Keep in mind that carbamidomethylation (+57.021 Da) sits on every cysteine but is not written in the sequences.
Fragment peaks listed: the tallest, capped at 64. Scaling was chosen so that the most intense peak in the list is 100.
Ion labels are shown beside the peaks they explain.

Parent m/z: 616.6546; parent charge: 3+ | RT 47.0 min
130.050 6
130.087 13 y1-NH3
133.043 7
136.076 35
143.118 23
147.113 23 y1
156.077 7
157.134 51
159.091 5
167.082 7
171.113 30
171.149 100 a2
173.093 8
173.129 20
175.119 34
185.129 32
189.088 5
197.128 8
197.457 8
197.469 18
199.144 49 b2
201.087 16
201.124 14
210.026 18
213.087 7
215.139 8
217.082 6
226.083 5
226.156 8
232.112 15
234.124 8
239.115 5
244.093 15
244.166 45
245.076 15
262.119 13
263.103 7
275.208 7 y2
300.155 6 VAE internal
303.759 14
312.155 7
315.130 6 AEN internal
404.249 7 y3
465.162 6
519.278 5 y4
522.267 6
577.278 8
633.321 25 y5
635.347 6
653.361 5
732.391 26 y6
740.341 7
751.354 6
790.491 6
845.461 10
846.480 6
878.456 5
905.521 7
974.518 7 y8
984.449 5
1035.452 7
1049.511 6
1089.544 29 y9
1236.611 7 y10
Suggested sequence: VVVAENFDEIVNDEKK - very high
Modified residues: none | Formula: C81H130N20O29 | Calculated monoisotopic mass: 1846.9313 Da | Intensity explained: 33% | Bonds covered: 10 of 15 | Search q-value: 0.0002 | Precursor neutral mass: 1846.942 Da | Residues the ladder does not order: V3-N6, E9-I10

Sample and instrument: Source organism: Equus caballus. Proteolytic enzyme: trypsin. Data acquired on Q Exactive HF.